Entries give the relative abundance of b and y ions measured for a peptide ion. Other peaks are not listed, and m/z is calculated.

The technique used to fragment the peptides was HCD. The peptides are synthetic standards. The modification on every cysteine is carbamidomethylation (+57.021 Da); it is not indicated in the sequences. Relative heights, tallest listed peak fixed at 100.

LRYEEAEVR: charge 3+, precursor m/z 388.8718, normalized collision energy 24
175.119 21 y1
237.637 10 y4²⁺
270.192 28 b2
274.187 85 y2
281.653 15 b4²⁺
346.174 16 b5²⁺
381.693 5 b6²⁺
403.230 100 y3
433.256 16 b3
474.267 92 y4
526.262 14 y8²⁺
562.298 71 b4
603.310 28 y5
691.341 69 b5
732.352 2 y6
762.378 16 b6
891.421 2 b7

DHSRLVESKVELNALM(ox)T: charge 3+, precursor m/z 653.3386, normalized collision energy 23
120.066 15 y1
253.093 3 b2
267.101 56 y2
354.693 1 b6²⁺
380.185 7 y3
419.214 2 b7²⁺
451.222 2 y4
526.778 6 b9²⁺
640.833 8 b11²⁺
678.349 1 y6
697.375 10 b12²⁺
708.379 5 b6
754.397 9 b13²⁺
789.915 36 b14²⁺
846.457 100 b15²⁺
919.975 27 b16²⁺
924.453 2 b8

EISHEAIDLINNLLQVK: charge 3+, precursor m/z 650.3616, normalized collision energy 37
147.113 18 y1
243.134 2 b2
246.181 25 y2
374.240 25 y3
448.211 4 b8²⁺
467.225 17 b4
487.324 44 y4
504.753 2 b9²⁺
596.267 32 b5
600.408 16 y5
667.305 41 b6
675.338 2 b12²⁺
714.451 20 y6
780.389 20 b7
828.494 52 y7
895.416 100 b8
941.578 7 y8
1008.500 36 b9
1121.584 4 b10
1235.627 1 b11

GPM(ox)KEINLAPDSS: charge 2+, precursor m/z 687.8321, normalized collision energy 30
155.081 1 b2
193.082 5 y2
308.109 3 y3
393.694 2 b7²⁺
405.162 100 y4
430.212 4 b4
450.236 4 b8²⁺
476.199 20 y5
485.755 5 b9²⁺
559.254 5 b5
672.339 7 b6
786.381 6 b7
899.466 9 b8
970.503 48 b9

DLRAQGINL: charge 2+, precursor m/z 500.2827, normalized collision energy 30
132.102 21 y1
229.118 45 b2
246.145 56 y2
321.172 6 b6²⁺
377.714 5 b7²⁺
385.219 7 b3
434.735 3 b8²⁺
456.257 5 b4
584.315 27 b5
641.337 70 b6
754.421 100 b7
868.464 43 b8

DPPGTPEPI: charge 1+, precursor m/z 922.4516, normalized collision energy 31
132.102 2 y1
213.087 13 b2
229.155 100 y2
310.140 8 b3
367.161 8 b4
455.250 28 y4
468.209 20 b5
556.298 6 y5
565.262 3 b6
694.304 19 b7
710.372 17 y7
807.425 15 y8

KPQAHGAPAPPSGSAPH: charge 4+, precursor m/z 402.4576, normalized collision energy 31
156.077 39 y1
226.155 2 b2
253.130 58 y2
281.658 4 b5²⁺
310.169 12 b6²⁺
324.167 5 y3
326.656 3 y7²⁺
345.688 49 b7²⁺
375.182 6 y8²⁺
394.214 41 b8²⁺
411.199 4 y4
425.251 1 b4
429.733 100 b9²⁺
468.220 10 y5
478.259 6 b10²⁺
555.252 16 y6
619.331 3 b6
652.305 14 y7
690.368 31 b7
858.458 4 b9

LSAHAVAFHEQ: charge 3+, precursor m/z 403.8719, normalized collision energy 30
147.076 37 y1
201.123 7 b2
205.113 6 b4²⁺
276.119 10 y2
409.219 9 b4
413.178 59 y3
469.728 100 y8²⁺
480.257 14 b5
505.246 12 y9²⁺
548.762 69 y10²⁺
560.246 26 y4
631.283 49 y5
650.362 3 b7
730.352 47 y6
797.430 4 b8
801.389 80 y7
938.448 7 y8

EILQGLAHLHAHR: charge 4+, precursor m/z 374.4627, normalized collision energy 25
175.119 15 y1
192.111 5 y3²⁺
243.134 3 b2
257.477 3 y6³⁺
260.641 10 y4²⁺
281.156 8 y7³⁺
312.178 8 y2
317.183 11 y5²⁺
318.851 7 y8³⁺
337.858 33 y9³⁺
380.544 5 y10³⁺
383.215 23 y3
385.712 34 y6²⁺
418.239 7 y11³⁺
421.231 64 y7²⁺
477.773 10 y8²⁺
506.283 100 y9²⁺
520.274 31 y4
570.313 15 y10²⁺
633.358 16 y5
770.417 3 y6